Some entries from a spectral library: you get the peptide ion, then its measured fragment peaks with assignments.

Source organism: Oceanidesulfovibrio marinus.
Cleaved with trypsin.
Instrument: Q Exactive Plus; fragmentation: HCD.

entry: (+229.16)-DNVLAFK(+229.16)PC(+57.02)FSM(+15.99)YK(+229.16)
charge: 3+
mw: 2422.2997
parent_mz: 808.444
moz: [110.071, 120.081, 136.075, 156.077, 175.119, 213.087, 214.118, 220.234, 230.170, 248.180, 257.124, 273.212, 313.150, 320.091, 345.196, 370.208, 376.275, 433.175, 442.207, 460.216, 480.301, 489.360, 505.318, 536.840, 558.303, 573.211, 580.356, 593.383, 602.371, 609.882, 623.880, 671.392, 680.027, 680.363, 687.467, 701.365, 717.399, 717.722, 718.057, 731.412, 732.447, 742.426, 744.410, 766.083, 766.414, 776.920, 786.774, 787.108, 802.438, 803.436, 864.432, 869.469, 880.461, 890.485, 901.499, 925.501, 965.523, 1070.584, 1101.102, 1101.594, 1102.095, 1113.558, 1133.594, 1177.555]
I: [51, 54, 61, 62, 53, 38, 31, 39, 219, 150, 83, 27, 23, 30, 67, 33, 195, 36, 26, 37, 21, 42, 47, 30, 83, 28, 35, 27, 65, 22, 180, 29, 33, 51, 26, 29, 20, 40, 59, 23, 41, 30, 62, 43, 71, 52, 75, 1000, 39, 40, 21, 21, 26, 27, 24, 35, 29, 49, 24, 37, 61, 48, 46, 35]
label: [null, "F immonium", "Y immonium", null, null, null, null, null, "cleaved tag", null, null, null, null, null, "b1+", null, "y1+", null, null, null, null, null, null, null, "b3+", null, null, null, null, null, "b7++", "b4+", null, null, null, null, null, null, null, null, null, "b5+", null, null, null, null, null, "prec-CH4SO+++", "prec-H2O+++", null, null, "b11++", null, null, null, null, null, null, null, null, null, "y7-CH4SO+", null, "y7+"]
Probability: 0.99